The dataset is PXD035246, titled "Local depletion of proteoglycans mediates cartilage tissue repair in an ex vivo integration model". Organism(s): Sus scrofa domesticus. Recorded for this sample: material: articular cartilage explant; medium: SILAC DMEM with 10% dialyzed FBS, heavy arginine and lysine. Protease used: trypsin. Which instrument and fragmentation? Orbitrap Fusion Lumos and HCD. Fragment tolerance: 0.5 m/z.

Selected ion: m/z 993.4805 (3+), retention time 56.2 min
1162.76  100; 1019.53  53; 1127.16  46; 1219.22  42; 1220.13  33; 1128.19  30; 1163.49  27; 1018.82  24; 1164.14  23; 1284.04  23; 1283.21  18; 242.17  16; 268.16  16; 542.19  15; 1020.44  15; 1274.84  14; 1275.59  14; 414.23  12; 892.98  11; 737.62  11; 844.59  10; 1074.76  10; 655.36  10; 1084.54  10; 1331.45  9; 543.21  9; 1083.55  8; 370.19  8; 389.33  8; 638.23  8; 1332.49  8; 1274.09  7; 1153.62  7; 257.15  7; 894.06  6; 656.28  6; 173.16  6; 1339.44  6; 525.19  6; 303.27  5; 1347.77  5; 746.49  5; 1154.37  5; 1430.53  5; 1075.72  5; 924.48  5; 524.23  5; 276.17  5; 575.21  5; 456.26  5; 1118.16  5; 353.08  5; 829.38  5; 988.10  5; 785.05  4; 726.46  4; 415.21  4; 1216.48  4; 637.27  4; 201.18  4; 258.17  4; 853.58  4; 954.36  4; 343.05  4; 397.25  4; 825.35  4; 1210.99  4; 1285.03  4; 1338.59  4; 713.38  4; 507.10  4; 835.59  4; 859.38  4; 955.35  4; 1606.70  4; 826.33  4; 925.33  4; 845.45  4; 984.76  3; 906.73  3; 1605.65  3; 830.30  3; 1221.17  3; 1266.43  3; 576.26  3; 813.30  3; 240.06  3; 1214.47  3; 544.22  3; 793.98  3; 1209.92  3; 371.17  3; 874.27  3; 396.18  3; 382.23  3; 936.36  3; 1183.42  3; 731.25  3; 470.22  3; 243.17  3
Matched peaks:
276.17 y2
389.33 y3
575.21 y5
825.35 y7
1216.48 y10
1331.45 y11
1430.53 y12
1018.82 y17^2+
1083.55 y18^2+
1127.16 y19^2+
1162.76 y20^2+
1219.22 y21^2+
1283.21 y22^2+
173.16 b2
414.23 b4
542.19 b5
655.36 b6
726.46 b7
470.22 y4-18
268.16 b3-18
396.18 b4-18
397.25 b4-17
524.23 b5-18
525.19 b5-17
637.27 b6-18
924.48 b9-18
1074.76 y18-18^2+ or y18-17^2+
415.21 b4 isotope
1332.49 y11 isotope
Possible sequences: {"ATLQQIASEPQDEHVDYVESYSVIEK": "confident"}
Calculated mass: 2977.4193 Da; Source protein: Matrilin-1 (MATN1, A0A4X1SK61); Position in protein: 186-211; Measured neutral mass: 2977.420 Da